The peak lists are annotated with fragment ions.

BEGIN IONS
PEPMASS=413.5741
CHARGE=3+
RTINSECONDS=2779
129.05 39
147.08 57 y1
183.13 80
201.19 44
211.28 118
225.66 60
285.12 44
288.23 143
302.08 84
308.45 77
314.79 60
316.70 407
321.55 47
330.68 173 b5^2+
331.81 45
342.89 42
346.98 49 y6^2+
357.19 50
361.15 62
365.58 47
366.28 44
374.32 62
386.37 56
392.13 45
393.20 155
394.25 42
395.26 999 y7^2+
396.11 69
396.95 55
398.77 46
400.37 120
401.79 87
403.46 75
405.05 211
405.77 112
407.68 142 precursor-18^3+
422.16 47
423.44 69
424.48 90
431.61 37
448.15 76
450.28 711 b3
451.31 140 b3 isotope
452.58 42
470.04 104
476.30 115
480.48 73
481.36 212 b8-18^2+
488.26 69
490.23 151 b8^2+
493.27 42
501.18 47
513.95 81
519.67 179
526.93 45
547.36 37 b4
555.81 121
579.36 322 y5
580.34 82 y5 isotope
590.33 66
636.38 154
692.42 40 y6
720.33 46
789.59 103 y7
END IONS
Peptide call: [Carbamidomethyl]-RVHPISTMIK (prob. 60%); or RVH[Carbamidomethyl]PISTMIK (prob. 15%); or something unlisted (prob. 25%)
Neutral mass: 1237.700 Da

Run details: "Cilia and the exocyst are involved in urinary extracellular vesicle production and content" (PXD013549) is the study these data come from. The analysed material came from Canis lupus familiaris. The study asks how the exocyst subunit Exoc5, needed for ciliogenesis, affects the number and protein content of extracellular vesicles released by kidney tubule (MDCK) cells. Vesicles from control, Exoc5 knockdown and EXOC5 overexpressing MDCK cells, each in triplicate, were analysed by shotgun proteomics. Conditions of this sample: strain: MDCK; material: extracellular vesicles from conditioned medium; medium: MEM with 5% exosome-depleted FBS; extract: ultracentrifugation pellet, tryptic digest. Protein digestion was performed with trypsin. The spectra were recorded on LTQ Orbitrap Elite. Fragments were measured at unit resolution, so match them within 0.5 m/z.